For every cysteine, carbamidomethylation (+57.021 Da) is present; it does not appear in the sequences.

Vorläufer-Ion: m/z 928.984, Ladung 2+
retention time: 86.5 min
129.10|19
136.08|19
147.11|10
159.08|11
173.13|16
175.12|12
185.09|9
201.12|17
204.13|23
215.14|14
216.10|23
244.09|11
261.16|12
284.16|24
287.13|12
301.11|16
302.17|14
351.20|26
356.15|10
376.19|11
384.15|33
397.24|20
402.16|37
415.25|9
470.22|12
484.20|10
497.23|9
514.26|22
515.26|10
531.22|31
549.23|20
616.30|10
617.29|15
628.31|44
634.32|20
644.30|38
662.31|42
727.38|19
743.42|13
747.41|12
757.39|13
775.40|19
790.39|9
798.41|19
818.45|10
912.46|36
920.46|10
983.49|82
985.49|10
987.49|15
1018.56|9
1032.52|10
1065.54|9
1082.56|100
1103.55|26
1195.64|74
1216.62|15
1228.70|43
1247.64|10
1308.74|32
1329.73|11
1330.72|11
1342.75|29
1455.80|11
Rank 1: TGGADFLIVANAVNYFGK
Posterior probability: 99%
Mods: none; Formula: C86H129N21O25; Matched intensity: 67%; Source protein: EndoU domain-containing protein (100123127, A0A7M7TAS4); Species: Nasonia vitripennis; Observed mass: 1855.953 Da; Residues the ladder does not order: T1-G2
Ions assigned:
* 1082.56 = y10
* 983.49 = y9
* 1195.64 = y11
* 628.31 = y5
* 662.31 = b7
* 644.30 = b7-H2O
* 402.16 = b5
* 912.46 = y8
* 384.15 = b5-H2O
* 1308.74 = y12
* 531.22 = b6-H2O
* 351.20 = y3
* 216.10 = b3
* 204.13 = y2
* 514.26 = y4
* 634.32 = a7
* 549.23 = b6
* 129.10 = y1-H2O
* 798.41 = y7
* 727.38 = y6
* 775.40 = b8
* 136.08 = Imm-Y
* 301.11 = int GGAD
* 757.39 = b8-H2O
* 287.13 = b4
* 261.16 = int FL
* 376.19 = int DFL
* 159.08 = b2
* 244.09 = int GAD
* 1455.80 = y13
* 147.11 = y1
* 497.23 = y4-NH3
* 1065.54 = y10-NH3

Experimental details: The sample comes from Nasonia vitripennis. The protease used was trypsin. Measured on Q Exactive HF.